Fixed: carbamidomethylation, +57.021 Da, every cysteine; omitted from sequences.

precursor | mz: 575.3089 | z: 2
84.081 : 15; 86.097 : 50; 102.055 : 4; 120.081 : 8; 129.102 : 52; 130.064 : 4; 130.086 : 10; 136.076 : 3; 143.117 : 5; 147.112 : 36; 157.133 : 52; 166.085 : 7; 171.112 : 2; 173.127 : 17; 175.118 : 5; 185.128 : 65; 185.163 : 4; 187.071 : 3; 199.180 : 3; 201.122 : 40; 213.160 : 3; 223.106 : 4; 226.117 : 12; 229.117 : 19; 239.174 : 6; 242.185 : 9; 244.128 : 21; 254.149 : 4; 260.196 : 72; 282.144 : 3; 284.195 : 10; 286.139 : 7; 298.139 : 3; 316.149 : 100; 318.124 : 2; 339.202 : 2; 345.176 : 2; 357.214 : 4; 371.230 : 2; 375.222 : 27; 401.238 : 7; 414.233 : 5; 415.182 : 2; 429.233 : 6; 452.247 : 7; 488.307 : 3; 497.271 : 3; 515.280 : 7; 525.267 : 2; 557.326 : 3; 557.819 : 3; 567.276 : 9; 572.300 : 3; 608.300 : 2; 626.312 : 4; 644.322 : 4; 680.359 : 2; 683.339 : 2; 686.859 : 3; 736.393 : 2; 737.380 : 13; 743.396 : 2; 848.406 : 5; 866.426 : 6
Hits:
- ALVEGIDKTGF [99%]
Mods: none
Calculated monoisotopic mass: 1148.6077 Da
Error: -3.9 ppm
Share of listed intensity explained: 35%
Backbone bonds with an ion: 8 of 10
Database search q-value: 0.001
Precursor neutral mass: 1148.603 Da
Cleavage: one end was not made by the enzyme
Fragment matches: 166.085 is y1; 223.106 is y2; 452.247 is y4; 567.276 is y5; 680.359 is y6; 737.380 is y7; 866.426 is y8; 185.128 is b2; 284.195 is b3; 848.406 is y8-H2O; 157.133 is a2; 286.139 is int. VEG; 345.176 is int. DKT; 357.214 is int. IDK; 414.233 is int. GIDK; 415.182 is int. EGID; 84.081 is K-NH3 immonium; 86.097 is L/I immonium; 102.055 is E immonium; 120.081 is F immonium

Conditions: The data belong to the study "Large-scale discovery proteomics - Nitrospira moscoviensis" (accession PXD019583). Sample species: Nitrospira moscoviensis. Experimental condition: run type: fraction series; strain: M-1; genome: NZ_CP011801.1; material: cells; medium: NOB mineral salts medium with nitrite; setting: membrane bioreactor, steady state; extract: soluble protein fraction, high pH reversed-phase fractionated; fraction: high pH fraction 3. Peptides were produced with trypsin as the protease. The data come from Q Exactive.